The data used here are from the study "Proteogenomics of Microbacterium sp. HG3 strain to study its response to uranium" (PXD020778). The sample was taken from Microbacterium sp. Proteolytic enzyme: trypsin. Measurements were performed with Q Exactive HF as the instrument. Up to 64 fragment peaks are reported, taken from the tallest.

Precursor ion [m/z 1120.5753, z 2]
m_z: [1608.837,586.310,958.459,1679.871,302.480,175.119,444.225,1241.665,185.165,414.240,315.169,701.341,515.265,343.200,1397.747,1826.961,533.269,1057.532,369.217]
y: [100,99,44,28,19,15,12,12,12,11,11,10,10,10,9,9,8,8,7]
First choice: VTAAAFAPNGVALVWADPWQR (90%)
Modified residues: none
Formula: C105H154N28O27
Calculated monoisotopic mass: 2239.1538 Da
Mass error: -7.9 ppm
Matched intensity: 84%
Bonds covered: 11 of 20
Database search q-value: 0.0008
Precursor neutral mass: 2239.136 Da
What each peak is: 175.119 = y1, 586.310 = y4, 701.341 = y5, 958.459 = y7, 1057.532 = y8, 1241.665 = y10, 1397.747 = y12, 1608.837 = y14, 1679.871 = y15, 1826.961 = y16, 343.200 = b4, 414.240 = b5, 315.169 = TAAA internal